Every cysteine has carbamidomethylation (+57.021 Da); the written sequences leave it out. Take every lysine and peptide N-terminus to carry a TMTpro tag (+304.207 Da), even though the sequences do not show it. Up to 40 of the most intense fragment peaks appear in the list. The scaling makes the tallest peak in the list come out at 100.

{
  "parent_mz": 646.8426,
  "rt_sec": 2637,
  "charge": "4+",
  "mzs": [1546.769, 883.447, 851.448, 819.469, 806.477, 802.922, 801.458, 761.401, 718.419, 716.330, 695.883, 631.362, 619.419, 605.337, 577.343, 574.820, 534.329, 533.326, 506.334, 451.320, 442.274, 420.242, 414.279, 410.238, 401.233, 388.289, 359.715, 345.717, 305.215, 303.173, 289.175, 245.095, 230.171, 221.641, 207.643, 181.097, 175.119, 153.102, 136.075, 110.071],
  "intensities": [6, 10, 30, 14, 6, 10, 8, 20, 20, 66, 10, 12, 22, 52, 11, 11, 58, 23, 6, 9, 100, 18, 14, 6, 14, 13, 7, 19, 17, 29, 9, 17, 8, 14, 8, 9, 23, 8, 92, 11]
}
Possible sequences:
  HYITPM(ox)MELKPNAGSDR | 80%
  HYITPMM(ox)ELKPNAGSDR | 15%
Positional isomers that this scan does not fully resolve.
Organism: Homo sapiens
Fragment matches (first sequence): imm H 110.07, imm Y 136.08, y1+ 175.12, b1++ 221.64, internal-PM(ox) 245.10, b2++ 303.17, cleaved tag 305.22, b3++ 359.72, b4-H2O++ 401.23, b4++ 410.24, a1+ 414.28, b1+ 442.27, y8++ 574.82, a2+ 577.34, b2+ 605.34, y9++ 631.36, y10++ 695.88, y7+ 716.33, b3+ 718.42, y11++ 761.40, b4-H2O+ 801.46, internal-MELK 806.48, b4+ 819.47, y13-CH4SO++ 851.45, y13++ 883.45

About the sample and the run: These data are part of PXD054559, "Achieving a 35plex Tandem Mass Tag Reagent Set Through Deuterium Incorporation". In terms of species, the sample is from Homo sapiens. Experimental condition: material: cells. Peptides were produced with trypsin as the protease. Fragmentation mode: HCD.